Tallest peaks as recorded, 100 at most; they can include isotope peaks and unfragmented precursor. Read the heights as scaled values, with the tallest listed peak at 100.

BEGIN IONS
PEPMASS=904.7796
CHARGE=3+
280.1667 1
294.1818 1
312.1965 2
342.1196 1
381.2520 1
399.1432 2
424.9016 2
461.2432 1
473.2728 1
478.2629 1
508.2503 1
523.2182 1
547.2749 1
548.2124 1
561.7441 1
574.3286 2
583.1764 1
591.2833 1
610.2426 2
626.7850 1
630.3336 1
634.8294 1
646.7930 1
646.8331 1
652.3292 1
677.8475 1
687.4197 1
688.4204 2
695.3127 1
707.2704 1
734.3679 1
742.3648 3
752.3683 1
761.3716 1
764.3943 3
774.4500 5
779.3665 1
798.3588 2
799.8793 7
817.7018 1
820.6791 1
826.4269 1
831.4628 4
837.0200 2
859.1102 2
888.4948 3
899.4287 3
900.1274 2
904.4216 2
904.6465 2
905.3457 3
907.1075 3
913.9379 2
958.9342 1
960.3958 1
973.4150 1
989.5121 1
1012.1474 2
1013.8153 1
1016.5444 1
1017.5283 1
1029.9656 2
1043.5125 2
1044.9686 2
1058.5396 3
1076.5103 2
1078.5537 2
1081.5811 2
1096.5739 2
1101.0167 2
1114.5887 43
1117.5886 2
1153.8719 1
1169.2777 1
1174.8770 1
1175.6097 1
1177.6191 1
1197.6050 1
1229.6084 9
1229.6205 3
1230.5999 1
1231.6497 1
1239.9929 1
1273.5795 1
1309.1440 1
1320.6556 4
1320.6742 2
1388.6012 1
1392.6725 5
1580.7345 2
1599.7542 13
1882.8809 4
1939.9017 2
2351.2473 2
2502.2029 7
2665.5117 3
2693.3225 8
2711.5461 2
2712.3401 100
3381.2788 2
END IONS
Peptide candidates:
1) PLTSLDHPQSPFYDPEGGSITQVAR: confident
Modified residues: none
Molecular formula: C120H182N32O40
Mass error: -0.8 ppm
Intensity explained: 63%
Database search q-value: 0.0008
Protein match: Spondin-1 (SPON1, Q9HCB6)
Position in protein: 378-402
Taxon: Homo sapiens
Precursor neutral mass: 2711.317 Da
Residues whose order the peaks leave open: P1-L2, S4-L5, P8-Q9, S10-F12, T21-R25
Fragment annotation: b3-H2O 294.1818, b3 312.1965, int(PFYD) 523.2182, y5 574.3286, b12-NH3++ 652.3292, y6 687.4197, b13++ 742.3648, y14-H2O++ 761.3716, b7 764.3943, y7 774.4500, b14++ 799.8793, y8 831.4628, y9 888.4948, b9 989.5121, y10 1017.5283, y19++ 1043.5125, b10-H2O 1058.5396, y11-H2O 1096.5739, y20++ 1101.0167, y11 1114.5887, y12 1229.6084, b12 1320.6556, y13 1392.6725, b14-H2O 1580.7345, y23 2502.2029, p 2712.3401

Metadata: The sample was sourced from Homo sapiens. For digestion, trypsin was used. Note that the instrument was timsTOF Pro. The software merged each recognised isotope cluster into one peak at charge 1.